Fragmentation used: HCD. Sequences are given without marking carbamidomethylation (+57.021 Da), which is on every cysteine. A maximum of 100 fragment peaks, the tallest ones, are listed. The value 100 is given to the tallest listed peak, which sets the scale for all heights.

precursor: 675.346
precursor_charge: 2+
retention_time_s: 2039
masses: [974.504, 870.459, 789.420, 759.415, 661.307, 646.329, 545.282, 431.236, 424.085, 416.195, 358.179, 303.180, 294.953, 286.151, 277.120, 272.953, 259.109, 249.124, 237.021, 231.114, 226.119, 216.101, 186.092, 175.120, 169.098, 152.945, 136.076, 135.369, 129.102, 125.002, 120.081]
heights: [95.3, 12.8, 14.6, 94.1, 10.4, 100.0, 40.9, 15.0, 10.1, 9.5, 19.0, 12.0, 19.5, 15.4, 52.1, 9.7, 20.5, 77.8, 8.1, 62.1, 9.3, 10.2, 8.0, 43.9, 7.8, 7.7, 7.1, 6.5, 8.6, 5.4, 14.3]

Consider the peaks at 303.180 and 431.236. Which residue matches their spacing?
Between the peaks lies a gap of 128.056, matching glutamine (Q), for which the residue mass is 128.059.

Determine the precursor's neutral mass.
Evaluating 2 × (m/z − 1.00728) gives 1348.677 Da.

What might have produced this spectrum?
EFVSQLTNQQR
Confidence in the match: firm

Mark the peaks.
120.08 (Imm-F) | 175.12 (y1) | 216.10 (int SQ) | 249.12 (a2) | 259.11 (b2-H2O) | 277.12 (b2) | 286.15 (y2-NH3) | 303.18 (y2) | 358.18 (b3-H2O) | 431.24 (y3) | 545.28 (y4) | 646.33 (y5) | 759.42 (y6) | 974.50 (y8)